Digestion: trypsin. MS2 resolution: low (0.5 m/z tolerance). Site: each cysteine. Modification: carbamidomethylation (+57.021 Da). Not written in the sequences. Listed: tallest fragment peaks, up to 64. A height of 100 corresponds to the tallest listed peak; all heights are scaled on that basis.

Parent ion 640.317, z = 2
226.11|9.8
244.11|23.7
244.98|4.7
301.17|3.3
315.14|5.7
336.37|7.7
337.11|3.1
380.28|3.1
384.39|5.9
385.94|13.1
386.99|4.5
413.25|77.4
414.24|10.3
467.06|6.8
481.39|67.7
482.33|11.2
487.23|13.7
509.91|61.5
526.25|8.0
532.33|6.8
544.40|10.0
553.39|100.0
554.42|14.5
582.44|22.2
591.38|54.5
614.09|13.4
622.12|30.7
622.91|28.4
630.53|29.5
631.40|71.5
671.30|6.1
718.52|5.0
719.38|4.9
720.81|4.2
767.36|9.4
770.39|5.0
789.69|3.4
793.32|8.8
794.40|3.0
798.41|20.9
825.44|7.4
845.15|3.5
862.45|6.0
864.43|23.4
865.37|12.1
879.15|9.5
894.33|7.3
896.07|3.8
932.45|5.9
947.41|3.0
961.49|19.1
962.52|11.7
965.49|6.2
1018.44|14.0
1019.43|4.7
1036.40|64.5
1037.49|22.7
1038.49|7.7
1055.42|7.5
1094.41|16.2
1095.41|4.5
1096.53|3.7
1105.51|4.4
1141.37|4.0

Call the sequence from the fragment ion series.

The neutral mass is 1278.619 Da for the 2+ precursor at m/z 640.317.

y series, reading in from the C-terminus, initial value water plus a proton (19.018):
y2 244.11: +225.09 = a gap (could be K/Q + P, in either order)
y3 315.14: +71.03 = A
y5 487.23: +172.09 = a gap (could be A + T, or D + G, in either order)
y(n) 767.36: +280.13 = residues not identified by this step
y(n) 864.43: +97.07 = P
y(n) 961.49: +97.06 = P
y(n) 1018.44: +56.95 = G
Step from the final y ion to the whole peptide (MH+): 261.19 = a gap (could be C(+57.02) + T, or F + N, or M(+15.99) + N, in either order)

b ions: N-terminus first, starting mass one proton (1.007):
b(n) 793.32: +792.31 = residues not identified by this step
b(n) 894.33: +101.01 = T
b(n) 965.49: +71.16 = A
b(n) 1036.40: +70.91 = A
MH+ minus water minus the last b ion: 225.22 = a gap (could be K/Q + P, in either order)

Result: <gap 261.19>GPP<gap 280.13>TAA<gap 225.09>, incomplete where a mass is shown.

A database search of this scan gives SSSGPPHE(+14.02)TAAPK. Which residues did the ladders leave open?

Gap 261.19 -> SSS (261.096)
Gap 280.13 -> HE(+14.02) (280.117)
Gap 225.09 -> PK (225.148)
Total: 1278.620 Da calculated, 1278.619 Da from the precursor.

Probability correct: 90%
Fragment matches:
553.39: y11^2+
631.40: precursor-H2O^2+
481.39: y9^2+
1036.40: b11
509.91: y10^2+
244.11: y2
864.43: y8
1037.49: b11 13C
961.49: y9
1018.44: y10
487.23: y5
865.37: y8 13C
962.52: y9 13C
544.40: y11-H2O^2+
226.11: y2-H2O
767.36: y7
793.32: b8
894.33: b9
965.49: b10
384.39: y7^2+
315.14: y3
301.17: b4-H2O
947.41: b10-H2O
794.40: b8 13C